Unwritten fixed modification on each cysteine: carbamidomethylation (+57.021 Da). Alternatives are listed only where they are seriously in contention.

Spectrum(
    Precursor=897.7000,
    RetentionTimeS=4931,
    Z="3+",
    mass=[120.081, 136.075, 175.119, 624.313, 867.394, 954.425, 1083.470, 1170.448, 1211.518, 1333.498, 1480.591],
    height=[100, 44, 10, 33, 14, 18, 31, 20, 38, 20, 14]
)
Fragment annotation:
y1+ +R	175.119
y5+	624.313
y7+ +NE	867.394
y8+ +S	954.425
y9+ +E	1083.470
y10+ +Q	1211.518
b10+	1170.448
b11+ +Y	1333.498
b12+ +F	1480.591
imm. F	120.081
imm. Y	136.075
Putative IDs:
1. FDSDGRFDDDYFQESNESSQFR, 0.90
Elemental formula: C115H155N31O45 | Theoretical neutral mass: 2690.0793 Da | Error: -0.4 ppm | Matched intensity: 100% | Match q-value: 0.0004 | From protein: Syntaxin-71 (SYP71, Q9SF29) | Location: 147-168 | Protein's organism: Arabidopsis thaliana | Precursor neutral mass: 2690.078 Da

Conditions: Species of origin: Arabidopsis thaliana. The protease here was trypsin. Instrument: Q Exactive, HCD.